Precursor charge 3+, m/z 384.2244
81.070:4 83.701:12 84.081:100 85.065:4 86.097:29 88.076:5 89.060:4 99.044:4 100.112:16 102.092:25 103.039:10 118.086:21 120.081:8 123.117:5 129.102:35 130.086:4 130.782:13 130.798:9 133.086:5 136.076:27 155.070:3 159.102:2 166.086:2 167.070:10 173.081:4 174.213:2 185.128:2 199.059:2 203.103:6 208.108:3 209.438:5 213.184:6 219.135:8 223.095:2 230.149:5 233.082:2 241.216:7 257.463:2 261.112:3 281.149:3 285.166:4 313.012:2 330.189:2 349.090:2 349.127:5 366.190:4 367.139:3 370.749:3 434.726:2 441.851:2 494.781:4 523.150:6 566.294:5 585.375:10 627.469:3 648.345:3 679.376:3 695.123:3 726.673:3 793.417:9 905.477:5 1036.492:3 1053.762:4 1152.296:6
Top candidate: KTKNIREYV
Confidence in the match: 99%
Mods: none
Mass error: +0.7 ppm
Organism: Homo sapiens
Stretches of unproven order: K1-T2, R6-E7
Assigned peaks:
118.086 y1
281.149 y2
566.294 y4
679.376 y5
793.417 y6
230.149 b2
585.375 b5
84.081 immonium K-NH3
86.097 immonium L/I
136.076 immonium Y

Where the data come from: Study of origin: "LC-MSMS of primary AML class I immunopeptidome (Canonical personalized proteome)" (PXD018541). Organism of origin: Homo sapiens. The sample: material: leukemic blasts; clinical group: acute myeloid leukemia; extract: MHC class I peptides. No protease step here; the peptides were measured undigested. Analysis was carried out on Q Exactive HF.